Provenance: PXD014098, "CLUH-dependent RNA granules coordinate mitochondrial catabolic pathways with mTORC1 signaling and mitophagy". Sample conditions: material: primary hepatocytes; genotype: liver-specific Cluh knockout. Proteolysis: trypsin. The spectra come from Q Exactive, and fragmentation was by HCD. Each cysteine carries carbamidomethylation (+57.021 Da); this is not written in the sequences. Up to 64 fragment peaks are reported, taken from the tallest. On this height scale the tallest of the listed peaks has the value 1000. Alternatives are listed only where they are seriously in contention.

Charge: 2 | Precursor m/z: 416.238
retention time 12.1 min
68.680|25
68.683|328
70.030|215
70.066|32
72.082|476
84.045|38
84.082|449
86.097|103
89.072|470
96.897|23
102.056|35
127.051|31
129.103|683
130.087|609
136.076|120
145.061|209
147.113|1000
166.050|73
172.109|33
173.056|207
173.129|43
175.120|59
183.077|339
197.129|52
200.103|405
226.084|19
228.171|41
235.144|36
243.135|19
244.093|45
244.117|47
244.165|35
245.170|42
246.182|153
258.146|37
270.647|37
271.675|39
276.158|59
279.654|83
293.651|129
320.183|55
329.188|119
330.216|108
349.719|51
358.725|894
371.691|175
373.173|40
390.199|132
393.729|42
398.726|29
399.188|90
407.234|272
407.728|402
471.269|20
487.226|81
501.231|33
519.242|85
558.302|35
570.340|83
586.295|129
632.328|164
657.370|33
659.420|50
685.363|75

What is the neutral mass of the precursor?
830.461 Da; that is (m/z − 1.00728) times 2.

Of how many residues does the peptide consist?
The peptide is 8 residues long.

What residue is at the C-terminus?
K (lysine).

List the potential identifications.
N(deam)GGTRVVK
ID confidence: highly likely

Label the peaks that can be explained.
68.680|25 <n/a>
68.683|328 <n/a>
70.030|215 <n/a>
70.066|32 <n/a>
72.082|476 <imm V>
84.045|38 <n/a>
84.082|449 <imm K-NH3>
86.097|103 <n/a>
89.072|470 <n/a>
96.897|23 <n/a>
102.056|35 <n/a>
127.051|31 <n/a>
129.103|683 <y1-H2O>
130.087|609 <y1-NH3>
136.076|120 <n/a>
145.061|209 <a2>
147.113|1000 <y1>
166.050|73 <n/a>
172.109|33 <n/a>
173.056|207 <b2>
173.129|43 <n/a>
175.120|59 <n/a>
183.077|339 <n/a>
197.129|52 <n/a>
200.103|405 <n/a>
226.084|19 <n/a>
228.171|41 <y2-H2O>
235.144|36 <n/a>
243.135|19 <n/a>
244.093|45 <n/a>
244.117|47 <b5²⁺>
244.165|35 <n/a>
245.170|42 <n/a>
246.182|153 <y2>
258.146|37 <n/a>
270.647|37 <n/a>
271.675|39 <n/a>
276.158|59 <n/a>
279.654|83 <n/a>
293.651|129 <b6²⁺>
320.183|55 <n/a>
329.188|119 <n/a>
330.216|108 <y6²⁺>
349.719|51 <y7-H2O²⁺>
358.725|894 <y7²⁺>
371.691|175 <n/a>
373.173|40 <n/a>
390.199|132 <n/a>
393.729|42 <n/a>
398.726|29 <n/a>
399.188|90 <n/a>
407.234|272 <parent-H2O²⁺>
407.728|402 <parent-NH3²⁺>
471.269|20 <n/a>
487.226|81 <b5>
501.231|33 <n/a>
519.242|85 <n/a>
558.302|35 <a6>
570.340|83 <n/a>
586.295|129 <b6>
632.328|164 <n/a>
657.370|33 <a7>
659.420|50 <y6>
685.363|75 <b7>

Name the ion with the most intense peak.
The ion at m/z 147.113 is y1, corresponding to the last residue (K), charge 1+.